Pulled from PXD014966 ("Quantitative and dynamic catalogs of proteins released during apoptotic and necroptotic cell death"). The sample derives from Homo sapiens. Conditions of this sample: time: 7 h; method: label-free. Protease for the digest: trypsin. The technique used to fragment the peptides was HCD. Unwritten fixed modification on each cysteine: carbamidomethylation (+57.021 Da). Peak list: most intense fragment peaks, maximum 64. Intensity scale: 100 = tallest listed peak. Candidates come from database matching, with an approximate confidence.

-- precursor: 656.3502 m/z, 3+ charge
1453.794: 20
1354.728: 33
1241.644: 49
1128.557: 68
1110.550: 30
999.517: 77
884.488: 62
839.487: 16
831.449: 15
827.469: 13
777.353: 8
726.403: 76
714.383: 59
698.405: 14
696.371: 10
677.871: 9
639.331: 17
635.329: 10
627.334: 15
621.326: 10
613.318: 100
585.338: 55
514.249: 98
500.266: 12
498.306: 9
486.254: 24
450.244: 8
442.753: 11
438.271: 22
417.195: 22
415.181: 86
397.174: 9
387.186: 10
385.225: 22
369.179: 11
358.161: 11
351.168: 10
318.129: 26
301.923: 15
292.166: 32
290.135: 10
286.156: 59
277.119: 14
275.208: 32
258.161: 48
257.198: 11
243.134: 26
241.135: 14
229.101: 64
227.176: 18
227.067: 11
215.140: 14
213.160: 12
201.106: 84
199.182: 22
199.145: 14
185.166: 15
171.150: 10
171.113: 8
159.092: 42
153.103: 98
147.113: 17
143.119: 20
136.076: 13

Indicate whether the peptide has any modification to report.
No, none.

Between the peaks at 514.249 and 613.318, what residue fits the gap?
The two peaks differ by 99.069; this matches valine (V), residue mass 99.068.

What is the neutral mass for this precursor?
A neutral mass of 1966.029 Da follows from (m/z − 1.00728) × 3.

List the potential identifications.
PMWVVLLEDGIEFYKK
Match confidence: 0.99
Could also be: n/a

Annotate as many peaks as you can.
{"613.318": "b5", "514.249": "b4", "415.181": "b3", "201.106": "a2", "999.517": "y8", "726.403": "b6", "1128.557": "y9", "229.101": "b2", "884.488": "y7", "714.383": "y5", "286.156": "int. WV", "585.338": "y4", "1241.644": "y10", "258.161": "int. WV-CO", "159.092": "W immonium", "1354.728": "y11", "275.208": "y2", "292.166": "int. YK", "1110.550": "y9-H2O", "243.134": "int. LE", "318.129": "int. MW", "486.254": "a4", "385.225": "int. WVV", "438.271": "y3", "199.182": "int. LL-CO", "417.195": "int. MWV", "1453.794": "y12", "143.119": "int. GI-CO", "227.176": "int. LL", "147.113": "y1", "839.487": "b7", "185.166": "int. VL-CO", "199.145": "int. VV", "215.140": "int. LE-CO", "698.405": "a6", "277.119": "int. EF", "827.469": "y6", "136.076": "Y immonium", "213.160": "int. VL", "500.266": "y8^2", "442.753": "y7^2", "257.198": "y2-H2O", "358.161": "int. LED", "171.150": "int. VV-CO", "621.326": "y10^2", "387.186": "a3", "290.135": "int. MW-CO", "696.371": "y5-H2O", "397.174": "b3-H2O", "677.871": "y11^2", "498.306": "int. WVVL", "171.113": "int. GI"}

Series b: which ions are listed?
b2, b3, b4, b5, b6 and b7.

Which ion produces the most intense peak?
m/z 613.318 corresponds to b5, i.e. the first 5 residues (PMWVV), charge 1+.

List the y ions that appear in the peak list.
y1, y2, y3, y4, y5, y6, y7, y8, y9, y10, y11 and y12.